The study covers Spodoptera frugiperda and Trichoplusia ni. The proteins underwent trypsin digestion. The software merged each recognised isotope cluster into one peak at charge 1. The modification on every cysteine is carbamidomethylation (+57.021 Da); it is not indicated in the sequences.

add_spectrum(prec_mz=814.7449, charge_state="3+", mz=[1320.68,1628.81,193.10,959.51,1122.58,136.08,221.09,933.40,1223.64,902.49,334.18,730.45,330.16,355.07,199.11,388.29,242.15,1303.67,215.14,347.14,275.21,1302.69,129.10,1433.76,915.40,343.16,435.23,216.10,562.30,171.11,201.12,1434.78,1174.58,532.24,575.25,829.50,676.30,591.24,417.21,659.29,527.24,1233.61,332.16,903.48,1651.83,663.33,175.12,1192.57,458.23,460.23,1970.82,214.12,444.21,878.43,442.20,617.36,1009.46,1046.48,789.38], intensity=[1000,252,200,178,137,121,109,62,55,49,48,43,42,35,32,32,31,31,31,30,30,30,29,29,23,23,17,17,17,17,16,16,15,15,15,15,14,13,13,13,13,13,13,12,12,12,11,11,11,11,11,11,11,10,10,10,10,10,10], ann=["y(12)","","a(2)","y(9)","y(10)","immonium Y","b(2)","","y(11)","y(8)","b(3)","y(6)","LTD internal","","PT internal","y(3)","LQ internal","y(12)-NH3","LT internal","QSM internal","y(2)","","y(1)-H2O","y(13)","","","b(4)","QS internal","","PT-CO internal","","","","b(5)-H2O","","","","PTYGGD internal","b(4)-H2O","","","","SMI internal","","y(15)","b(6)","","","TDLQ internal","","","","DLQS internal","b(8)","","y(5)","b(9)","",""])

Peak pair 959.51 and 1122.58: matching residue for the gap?
The two peaks differ by 163.07; this matches tyrosine (Y), residue mass 163.06.

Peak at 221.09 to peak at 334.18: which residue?
The peaks are 113.09 apart, matching leucine or isoleucine (L/I) with residue mass 113.08.

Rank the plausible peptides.
GYLTDLQSMIPTYGGDINDIKK - near certain

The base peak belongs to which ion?
The identity of the m/z 1320.68 peak is y(12): the last 12 residues (PTYGGDINDIKK), charge 1+.

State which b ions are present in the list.
b2, b3, b4, b6, b8 and b9.